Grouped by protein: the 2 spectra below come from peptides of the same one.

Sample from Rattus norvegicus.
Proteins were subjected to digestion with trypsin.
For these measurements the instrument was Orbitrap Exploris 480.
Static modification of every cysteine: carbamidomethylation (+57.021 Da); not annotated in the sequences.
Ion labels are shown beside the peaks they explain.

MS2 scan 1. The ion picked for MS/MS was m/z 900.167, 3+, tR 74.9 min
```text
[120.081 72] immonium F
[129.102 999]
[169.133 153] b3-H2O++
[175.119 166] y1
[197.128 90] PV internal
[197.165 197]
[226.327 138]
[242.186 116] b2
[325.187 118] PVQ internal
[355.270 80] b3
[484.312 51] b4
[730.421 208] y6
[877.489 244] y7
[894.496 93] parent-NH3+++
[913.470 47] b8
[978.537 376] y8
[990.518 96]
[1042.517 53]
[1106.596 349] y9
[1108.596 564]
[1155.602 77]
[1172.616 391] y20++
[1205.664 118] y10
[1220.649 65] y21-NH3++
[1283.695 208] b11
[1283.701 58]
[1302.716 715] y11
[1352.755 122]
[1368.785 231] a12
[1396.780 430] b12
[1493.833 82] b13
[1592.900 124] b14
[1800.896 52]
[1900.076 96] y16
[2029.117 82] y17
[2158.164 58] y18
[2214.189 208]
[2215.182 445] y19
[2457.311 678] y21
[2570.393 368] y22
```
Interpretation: KLLEGEENRITIPVQTFSNLQIR
How sure: 99%
Other candidates: none in contention

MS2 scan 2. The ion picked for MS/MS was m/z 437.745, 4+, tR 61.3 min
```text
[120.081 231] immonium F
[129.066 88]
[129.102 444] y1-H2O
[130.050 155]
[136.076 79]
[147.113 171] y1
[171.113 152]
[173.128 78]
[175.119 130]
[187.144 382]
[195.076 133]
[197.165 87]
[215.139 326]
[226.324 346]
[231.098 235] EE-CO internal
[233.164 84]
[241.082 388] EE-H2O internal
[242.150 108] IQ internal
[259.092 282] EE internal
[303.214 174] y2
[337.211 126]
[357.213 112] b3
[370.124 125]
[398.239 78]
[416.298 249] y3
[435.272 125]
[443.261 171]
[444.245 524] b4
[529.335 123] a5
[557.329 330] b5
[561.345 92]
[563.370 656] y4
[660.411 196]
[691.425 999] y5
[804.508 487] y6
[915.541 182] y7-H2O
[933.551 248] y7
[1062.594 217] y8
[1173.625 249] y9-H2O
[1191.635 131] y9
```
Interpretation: KVESLEEEIQFLRK
How sure: 99%
Other candidates: none in contention

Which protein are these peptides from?
Glial fibrillary acidic protein (Gfap, P47819).

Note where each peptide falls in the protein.
KVESLEEEIQFLRK (187-200), KLLEGEENRITIPVQTFSNLQIR (366-388).

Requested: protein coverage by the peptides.
covered=37; length=430 residues; coverage=9%